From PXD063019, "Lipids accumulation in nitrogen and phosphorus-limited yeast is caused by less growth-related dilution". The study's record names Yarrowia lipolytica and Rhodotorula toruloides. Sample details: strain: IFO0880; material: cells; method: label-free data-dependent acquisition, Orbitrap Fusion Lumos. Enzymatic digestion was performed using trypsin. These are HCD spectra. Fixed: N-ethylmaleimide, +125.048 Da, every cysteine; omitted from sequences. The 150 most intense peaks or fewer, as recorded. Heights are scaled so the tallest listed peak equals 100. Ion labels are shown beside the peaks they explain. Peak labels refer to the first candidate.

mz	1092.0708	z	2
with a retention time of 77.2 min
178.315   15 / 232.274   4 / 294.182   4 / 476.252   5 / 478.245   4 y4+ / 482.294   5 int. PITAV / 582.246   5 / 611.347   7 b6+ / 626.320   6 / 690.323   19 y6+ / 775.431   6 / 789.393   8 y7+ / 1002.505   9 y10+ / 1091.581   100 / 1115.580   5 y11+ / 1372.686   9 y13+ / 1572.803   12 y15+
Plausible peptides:
1) EPITAVTVQEIGGVVPDGVM(ox)R [0.90]
PTMs: oxidation on M20
Formula: C94H159N25O32S
Theoretical neutral mass: 2182.1304 Da
Precursor mass error: -1.5 ppm
Intensity explained: 35%
Cleavages seen: 7 of 20
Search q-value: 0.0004